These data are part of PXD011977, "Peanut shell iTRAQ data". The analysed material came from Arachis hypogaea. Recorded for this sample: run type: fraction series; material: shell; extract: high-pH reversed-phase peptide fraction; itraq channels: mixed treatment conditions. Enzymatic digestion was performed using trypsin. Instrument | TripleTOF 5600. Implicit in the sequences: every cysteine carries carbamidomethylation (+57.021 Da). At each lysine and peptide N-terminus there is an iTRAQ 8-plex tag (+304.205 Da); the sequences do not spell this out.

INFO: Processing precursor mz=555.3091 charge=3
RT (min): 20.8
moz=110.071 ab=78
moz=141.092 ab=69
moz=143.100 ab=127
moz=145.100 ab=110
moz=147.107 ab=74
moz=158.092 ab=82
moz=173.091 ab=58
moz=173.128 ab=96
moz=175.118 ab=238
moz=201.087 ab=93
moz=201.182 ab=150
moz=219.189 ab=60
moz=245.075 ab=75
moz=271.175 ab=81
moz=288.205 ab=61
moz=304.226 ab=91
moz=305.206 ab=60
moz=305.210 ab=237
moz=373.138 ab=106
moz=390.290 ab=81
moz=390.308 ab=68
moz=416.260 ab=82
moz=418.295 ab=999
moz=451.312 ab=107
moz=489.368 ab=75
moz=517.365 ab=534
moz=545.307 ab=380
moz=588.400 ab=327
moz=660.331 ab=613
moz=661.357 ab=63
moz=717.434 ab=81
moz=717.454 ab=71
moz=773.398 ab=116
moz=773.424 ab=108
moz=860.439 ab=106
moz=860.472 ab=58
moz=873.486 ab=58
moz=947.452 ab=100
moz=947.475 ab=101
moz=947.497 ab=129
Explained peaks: 175.118 = y1 +R, 288.205 = y2 +I, 416.260 = y3 +Q, 545.307 = y4 +E, 660.331 = y5 +D, 773.424 = y6 +I, 860.439 = y7 +S, 947.475 = y8 +S, 418.295 = b1 +L, 517.365 = b2 +V, 588.400 = b3 +A, 717.454 = b4 +E, 158.092 = y1-NH3, 271.175 = y2-NH3, 873.486 = b6-H2O, 390.308 = a1, 489.368 = a2, 173.091 = AE-CO internal, 201.087 = AE internal, 245.075 = DE internal, 305.210 = intact tag
Leading candidate: LVAESSIDEQIR (confidence 0.99)
Elemental formula: C64[13C]7H122N19[15N]O25
Monoisotopic mass: 1662.9095 Da
Intensity explained: 72%
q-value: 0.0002
Organism: Arachis hypogaea
Measured neutral mass: 1662.905 Da